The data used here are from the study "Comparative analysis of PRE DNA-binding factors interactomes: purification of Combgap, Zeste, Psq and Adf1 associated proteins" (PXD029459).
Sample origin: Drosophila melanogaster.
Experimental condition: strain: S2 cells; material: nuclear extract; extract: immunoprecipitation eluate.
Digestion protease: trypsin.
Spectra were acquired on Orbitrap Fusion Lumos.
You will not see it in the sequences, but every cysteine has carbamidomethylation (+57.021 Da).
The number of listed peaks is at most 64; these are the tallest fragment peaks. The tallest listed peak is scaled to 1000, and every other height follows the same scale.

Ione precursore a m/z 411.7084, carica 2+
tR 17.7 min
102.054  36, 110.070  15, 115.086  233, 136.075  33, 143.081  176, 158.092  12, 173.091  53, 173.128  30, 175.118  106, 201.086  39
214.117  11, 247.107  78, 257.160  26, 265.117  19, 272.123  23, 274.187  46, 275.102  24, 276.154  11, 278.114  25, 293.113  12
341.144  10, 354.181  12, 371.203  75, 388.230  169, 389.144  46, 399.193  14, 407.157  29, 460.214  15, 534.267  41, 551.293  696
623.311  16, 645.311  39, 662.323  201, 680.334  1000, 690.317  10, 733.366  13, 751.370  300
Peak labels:
680.33  y5
551.29  y4
751.37  y6
115.09  a2
662.32  y5-H2O
143.08  b2
388.23  y3
175.12  y1
371.20  y3-NH3
173.09  internal AE-CO
274.19  y2
389.14  internal EYN-H2O
534.27  y4-NH3
201.09  internal AE
102.05  imm E
136.08  imm Y
407.16  internal EYN
257.16  y2-NH3
278.11  internal YN
275.10  internal EY-H2O
272.12  b3
265.12  internal EY-CO
733.37  y6-H2O
158.09  y1-NH3
293.11  internal EY
276.15  y4++
214.12  internal NV
Peptide call: AAEYNVR
Confidence: 0.99
PTMs: none | Elemental formula: C35H55N11O12 | Monoisotopic mass: 821.4032 Da | Share of listed intensity explained: 94% | Cleavages seen: 6 of 6 | From protein: Protein disulfide-isomerase A6 homolog (CaBP1, Q9V438) | Location: 221-227 | Measured neutral mass: 821.402 Da | Residues whose order the peaks leave open: none